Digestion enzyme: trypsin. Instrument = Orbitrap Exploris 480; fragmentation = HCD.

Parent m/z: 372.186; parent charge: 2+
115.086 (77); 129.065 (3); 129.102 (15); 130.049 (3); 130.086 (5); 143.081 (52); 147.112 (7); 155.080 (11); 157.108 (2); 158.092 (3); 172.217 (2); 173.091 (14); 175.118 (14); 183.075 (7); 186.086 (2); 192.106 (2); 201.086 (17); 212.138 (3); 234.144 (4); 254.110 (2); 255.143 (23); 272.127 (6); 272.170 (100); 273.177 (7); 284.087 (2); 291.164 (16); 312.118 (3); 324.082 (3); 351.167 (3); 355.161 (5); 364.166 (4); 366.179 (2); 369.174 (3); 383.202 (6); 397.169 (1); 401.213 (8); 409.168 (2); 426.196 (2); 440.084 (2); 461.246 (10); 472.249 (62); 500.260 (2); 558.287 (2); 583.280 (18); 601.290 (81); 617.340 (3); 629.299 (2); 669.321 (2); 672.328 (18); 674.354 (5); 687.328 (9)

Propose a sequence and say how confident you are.
AAEAEPR
Confidence in the match: 99%

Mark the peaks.
115.086: a2
143.081: b2
157.108: y1-H2O
158.092: y1-NH3
173.091: internal AE-CO
175.118: y1
183.075: internal AE-H2O
201.086: internal AE
254.110: b3-H2O
255.143: y2-NH3
272.170: y2
383.202: y3-H2O
401.213: y3
472.249: y4
583.280: y5-H2O
601.290: y5
672.328: y6

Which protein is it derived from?
Eukaryotic translation initiation factor 3 subunit B (EIF3B, P55884), residues 135 to 141.

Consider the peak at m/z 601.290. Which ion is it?
The identity of the m/z 601.290 peak is y5: the last 5 residues (EAEPR), charge 1+.